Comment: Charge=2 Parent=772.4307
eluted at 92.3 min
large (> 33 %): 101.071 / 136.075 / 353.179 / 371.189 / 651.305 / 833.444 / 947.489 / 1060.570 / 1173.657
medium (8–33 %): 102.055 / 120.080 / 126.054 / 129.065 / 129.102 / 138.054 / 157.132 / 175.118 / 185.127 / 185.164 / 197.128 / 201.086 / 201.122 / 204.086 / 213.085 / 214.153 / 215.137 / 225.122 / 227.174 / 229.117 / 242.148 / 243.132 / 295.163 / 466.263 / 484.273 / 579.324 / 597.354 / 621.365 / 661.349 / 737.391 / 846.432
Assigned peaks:
mz,ion
101.071,Imm-Q
102.055,a1
120.080,Imm-F
175.118,y1
201.122,internal SL
213.085,internal PD
214.153,internal LQ-CO
215.137,a2
225.122,b2-H2O
227.174,internal LL
242.148,internal LQ
243.132,b2
353.179,b3-H2O
371.189,b3
466.263,b4-H2O
484.273,b4
597.354,b5
621.365,y5
833.444,y7
947.489,y8
1060.570,y9
1173.657,y10
Ranked matches:
1. ELQLLNPDSLVFR	confident
PTMs: none
Backbone bonds with an ion: 7 of 12
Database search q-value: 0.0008
Precursor neutral mass: 1542.847 Da

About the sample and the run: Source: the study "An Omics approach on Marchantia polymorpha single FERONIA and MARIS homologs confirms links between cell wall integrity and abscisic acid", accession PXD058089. Biological source: Marchantia polymorpha. Experimental condition: run type: fraction series; material: thallus with rhizoids; pooled conditions: Tak-1, Tak-2, Mpfer-1, Mpmri-1; extract: strong cation exchange fractionation; fraction: SCX fraction 6. The peptides result from digestion with trypsin. Fragmentation was carried out by HCD, with Q Exactive Plus as the instrument.